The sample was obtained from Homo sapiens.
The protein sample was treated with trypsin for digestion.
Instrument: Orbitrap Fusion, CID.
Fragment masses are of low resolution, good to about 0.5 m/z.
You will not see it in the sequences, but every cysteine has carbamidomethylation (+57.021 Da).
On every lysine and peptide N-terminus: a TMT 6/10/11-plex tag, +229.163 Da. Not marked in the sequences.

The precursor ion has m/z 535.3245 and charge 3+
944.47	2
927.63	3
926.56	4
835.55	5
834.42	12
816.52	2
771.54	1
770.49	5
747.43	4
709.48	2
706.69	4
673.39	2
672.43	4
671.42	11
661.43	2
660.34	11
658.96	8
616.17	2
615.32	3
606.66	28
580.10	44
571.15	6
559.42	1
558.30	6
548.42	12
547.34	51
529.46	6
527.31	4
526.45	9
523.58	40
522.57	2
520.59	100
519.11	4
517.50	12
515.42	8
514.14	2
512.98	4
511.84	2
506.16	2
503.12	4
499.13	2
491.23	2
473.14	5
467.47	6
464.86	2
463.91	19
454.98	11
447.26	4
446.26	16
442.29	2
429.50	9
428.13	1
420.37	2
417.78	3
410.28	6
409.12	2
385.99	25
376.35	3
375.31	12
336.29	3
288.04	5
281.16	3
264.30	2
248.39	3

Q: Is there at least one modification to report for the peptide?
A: Modifications to report: none.

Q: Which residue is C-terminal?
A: R, that is, arginine.

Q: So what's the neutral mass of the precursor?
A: M = (m/z − 1.00728) × 3 = 1602.952 Da.

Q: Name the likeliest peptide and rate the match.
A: ISQIVSSITASLR
Match confidence: confident, 99%
Alternative assignments: none in contention

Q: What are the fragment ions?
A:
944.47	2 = ?
927.63	3 = b7-H2O M+1
926.56	4 = b7-H2O
835.55	5 = y8 M+1
834.42	12 = y8
816.52	2 = ?
771.54	1 = b5 M+1
770.49	5 = b5
747.43	4 = y7
709.48	2 = ?
706.69	4 = ?
673.39	2 = ?
672.43	4 = b4 M+1
671.42	11 = b4
661.43	2 = y6 M+1
660.34	11 = y6
658.96	8 = b11++
616.17	2 = ?
615.32	3 = b10++
606.66	28 = ?
580.10	44 = b9++
571.15	6 = ?
559.42	1 = b3 M+1
558.30	6 = b3
548.42	12 = y5 M+1
547.34	51 = y5
529.46	6 = ?
527.31	4 = ?
526.45	9 = ?
523.58	40 = y10++
522.57	2 = ?
520.59	100 = b8-H2O++
519.11	4 = ?
517.50	12 = ?
515.42	8 = ?
514.14	2 = ?
512.98	4 = ?
511.84	2 = ?
506.16	2 = ?
503.12	4 = ?
499.13	2 = ?
491.23	2 = ?
473.14	5 = ?
467.47	6 = y9++
464.86	2 = ?
463.91	19 = b7-H2O++
454.98	11 = ?
447.26	4 = y4 M+1
446.26	16 = y4
442.29	2 = ?
429.50	9 = b6++
428.13	1 = ?
420.37	2 = ?
417.78	3 = y8++
410.28	6 = ?
409.12	2 = ?
385.99	25 = b5++
376.35	3 = y3 M+1
375.31	12 = y3
336.29	3 = ?
288.04	5 = ?
281.16	3 = ?
264.30	2 = ?
248.39	3 = ?

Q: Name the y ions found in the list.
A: y3, y4, y5, y6, y7, y8, y9 and y10.

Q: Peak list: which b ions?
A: b3, b4, b5, b6, b9, b10 and b11.

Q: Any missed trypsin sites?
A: It has none.

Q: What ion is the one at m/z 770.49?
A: m/z 770.49 is b5: the first 5 residues (ISQIV), charge 1+.